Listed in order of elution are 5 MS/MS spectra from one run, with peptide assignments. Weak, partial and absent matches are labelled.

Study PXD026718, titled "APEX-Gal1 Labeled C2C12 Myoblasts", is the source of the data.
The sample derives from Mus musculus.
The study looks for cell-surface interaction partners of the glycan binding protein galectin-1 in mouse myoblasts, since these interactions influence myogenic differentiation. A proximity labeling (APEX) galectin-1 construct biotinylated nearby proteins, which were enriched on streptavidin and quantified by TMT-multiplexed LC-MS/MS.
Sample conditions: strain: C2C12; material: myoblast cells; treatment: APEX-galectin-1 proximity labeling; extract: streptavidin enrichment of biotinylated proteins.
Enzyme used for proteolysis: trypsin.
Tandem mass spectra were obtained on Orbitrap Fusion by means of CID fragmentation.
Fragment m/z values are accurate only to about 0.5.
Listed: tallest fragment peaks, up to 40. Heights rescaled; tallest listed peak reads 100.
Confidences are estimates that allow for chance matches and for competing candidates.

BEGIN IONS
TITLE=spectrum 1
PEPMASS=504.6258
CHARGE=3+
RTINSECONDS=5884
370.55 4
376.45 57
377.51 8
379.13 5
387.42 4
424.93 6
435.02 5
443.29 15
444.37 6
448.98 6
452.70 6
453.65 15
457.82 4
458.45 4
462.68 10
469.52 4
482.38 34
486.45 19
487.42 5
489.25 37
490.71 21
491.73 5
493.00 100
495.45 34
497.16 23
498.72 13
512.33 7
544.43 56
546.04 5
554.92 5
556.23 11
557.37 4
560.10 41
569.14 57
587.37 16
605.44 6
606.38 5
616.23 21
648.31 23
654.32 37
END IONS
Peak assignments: none
Top candidate: no peptide assigned
Observed mass: 1510.856 Da

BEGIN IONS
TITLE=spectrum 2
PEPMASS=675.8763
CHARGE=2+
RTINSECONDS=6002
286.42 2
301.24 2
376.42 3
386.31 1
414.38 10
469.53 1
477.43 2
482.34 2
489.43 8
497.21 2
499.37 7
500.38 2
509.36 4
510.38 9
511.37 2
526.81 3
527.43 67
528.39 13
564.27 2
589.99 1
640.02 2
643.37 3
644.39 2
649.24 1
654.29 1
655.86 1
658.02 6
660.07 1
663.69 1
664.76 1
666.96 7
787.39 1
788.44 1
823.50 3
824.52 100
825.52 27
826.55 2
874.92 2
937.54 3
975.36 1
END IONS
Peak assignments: y5 = 824.52, b5 = 527.43, y5 isotope = 825.52, b5 isotope = 528.39, b4 = 414.38, b5-NH3 = 510.38, p-H2O++ = 666.96, a5 = 499.37, b5-H2O = 509.36, y6 = 937.54, y1 = 376.42, y2 = 477.43, b5-NH3 isotope = 511.37
Top candidate: GDQLIPYSTK[TMT6plex] - 99%
Precursor mass error: -1.0 ppm; Observed mass: 1349.738 Da

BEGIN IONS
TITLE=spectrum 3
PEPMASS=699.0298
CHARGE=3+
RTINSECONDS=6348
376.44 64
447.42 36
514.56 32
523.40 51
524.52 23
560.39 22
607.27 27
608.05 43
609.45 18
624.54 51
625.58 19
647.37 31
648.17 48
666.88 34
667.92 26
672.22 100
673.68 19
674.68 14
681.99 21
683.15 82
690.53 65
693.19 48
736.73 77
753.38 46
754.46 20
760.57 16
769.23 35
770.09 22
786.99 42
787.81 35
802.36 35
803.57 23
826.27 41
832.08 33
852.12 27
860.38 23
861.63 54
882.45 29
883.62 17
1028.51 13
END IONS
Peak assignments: b10++ = 672.22, b11++ = 736.73, y1 = 376.44, y3 = 624.54, y2 = 523.40, p-H2O+++ = 693.19, y4 = 753.38, b12++ = 786.99, y11++ = 769.23, b5 = 802.36, b8++ = 514.56, y9++ = 647.37, y5 = 882.45, b9++ or y3-NH3 = 607.27, y2 isotope = 524.52, b13++ = 860.38, y4 isotope = 754.46, y3 isotope = 625.58, y5 isotope = 883.62, y11-H2O++ = 760.57
Top candidate: AEK[TMT6plex]DEPGAWEETFK[TMT6plex] - 99%
Precursor mass error: +0.0 ppm; Observed mass: 2094.068 Da

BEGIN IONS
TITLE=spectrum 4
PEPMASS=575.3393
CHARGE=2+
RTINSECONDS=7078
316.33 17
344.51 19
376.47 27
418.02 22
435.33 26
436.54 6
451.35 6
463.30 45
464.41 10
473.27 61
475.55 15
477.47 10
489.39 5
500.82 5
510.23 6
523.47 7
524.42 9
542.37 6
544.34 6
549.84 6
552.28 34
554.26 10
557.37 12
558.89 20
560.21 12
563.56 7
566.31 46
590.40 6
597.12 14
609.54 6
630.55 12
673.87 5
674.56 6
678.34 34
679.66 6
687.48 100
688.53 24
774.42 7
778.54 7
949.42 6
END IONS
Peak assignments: y4 = 687.48, p-H2O++ = 566.31, b4 = 463.30, y1 = 376.47, a4 = 435.33, y4 isotope = 688.53, y5++ = 418.02, y4++ = 344.51, b3 = 316.33, y6++ = 475.55, b5 = 560.21, y2 = 477.47, b4 isotope = 464.41, b7 = 774.42, y3 = 590.40, b5-H2O = 542.37
Top candidate: SIDFPLTK[TMT6plex] - 99%
Precursor mass error: -0.3 ppm; Observed mass: 1148.664 Da

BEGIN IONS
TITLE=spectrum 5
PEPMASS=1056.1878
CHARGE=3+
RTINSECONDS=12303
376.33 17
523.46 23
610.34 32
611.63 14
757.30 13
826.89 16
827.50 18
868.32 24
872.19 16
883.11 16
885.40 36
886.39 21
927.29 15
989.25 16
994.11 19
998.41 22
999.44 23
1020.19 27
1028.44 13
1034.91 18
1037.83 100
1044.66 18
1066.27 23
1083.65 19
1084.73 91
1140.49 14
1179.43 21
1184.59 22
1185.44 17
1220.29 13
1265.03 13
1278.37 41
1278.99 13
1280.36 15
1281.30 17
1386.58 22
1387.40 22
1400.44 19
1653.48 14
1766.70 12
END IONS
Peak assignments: b20++ = 1278.37, y5 = 885.40, y3 = 610.34, y5-NH3 = 868.32, b8 = 1066.27, y2 = 523.46, y6 = 998.41, y7 = 1184.59, b9 = 1179.43, y5 isotope = 886.39, y1 = 376.33, y7 isotope = 1185.44, b13++ = 826.89, b15++ = 927.29, b10 = 1280.36, b18++ = 1140.49, y4 = 757.30
Top candidate: [TMT6plex]-IDSDSDGFLTENELSQWIQM[Oxidation]SFK[TMT6plex] as its M+2 isotope - 60% or [TMT6plex]-IDSDSDGFLTEN[Deamidated]ELSQWIQM[Oxidation]SFK[TMT6plex] as its M+1 isotope - 15% or [TMT6plex]-IDSDSDGFLTENELSQ[Deamidated]WIQM[Oxidation]SFK[TMT6plex] as its M+1 isotope - 5%
The extra dalton could be deamidation or an isotope peak.
Observed mass: 3165.542 Da (M+2 peak)